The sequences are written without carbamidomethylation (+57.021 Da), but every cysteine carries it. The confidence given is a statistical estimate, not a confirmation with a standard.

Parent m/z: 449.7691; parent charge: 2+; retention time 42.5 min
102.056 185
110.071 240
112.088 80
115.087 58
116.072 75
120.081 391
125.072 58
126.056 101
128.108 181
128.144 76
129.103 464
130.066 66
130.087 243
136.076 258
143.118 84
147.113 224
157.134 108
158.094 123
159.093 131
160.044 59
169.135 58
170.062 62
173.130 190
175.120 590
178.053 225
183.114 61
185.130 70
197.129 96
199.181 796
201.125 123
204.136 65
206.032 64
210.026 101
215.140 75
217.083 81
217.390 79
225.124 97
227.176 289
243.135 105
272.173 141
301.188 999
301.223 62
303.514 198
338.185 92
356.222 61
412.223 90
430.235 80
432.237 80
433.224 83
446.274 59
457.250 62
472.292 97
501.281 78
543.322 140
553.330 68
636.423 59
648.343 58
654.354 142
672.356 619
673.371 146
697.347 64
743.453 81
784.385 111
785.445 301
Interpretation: ILELEPGK (near certain, 99%)
Modifications: none | Cleavages seen: 7 of 7 | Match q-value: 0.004
Marked peaks:
102.06 immonium E
129.10 y1-H2O
130.09 y1-NH3
147.11 y1
199.18 a2
204.14 y2
227.18 b2
301.19 y3
356.22 b3
412.22 y4-H2O
430.24 y4
543.32 y5
654.35 y6-H2O
672.36 y6
785.45 y7

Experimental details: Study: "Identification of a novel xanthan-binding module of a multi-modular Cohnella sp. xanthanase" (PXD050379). Material from Cohnella sp. was analysed. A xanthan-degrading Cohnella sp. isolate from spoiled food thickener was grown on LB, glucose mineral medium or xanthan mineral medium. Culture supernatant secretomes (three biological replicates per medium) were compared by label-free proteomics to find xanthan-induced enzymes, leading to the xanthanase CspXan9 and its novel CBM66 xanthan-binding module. Sample conditions: strain: 56 VKM B-36720; genome: JAZDQE000000000; material: culture supernatant (secretome); extract: in-gel tryptic digest. The proteins underwent trypsin digestion. The instrument was Q Exactive HF, and the fragmentation method was HCD.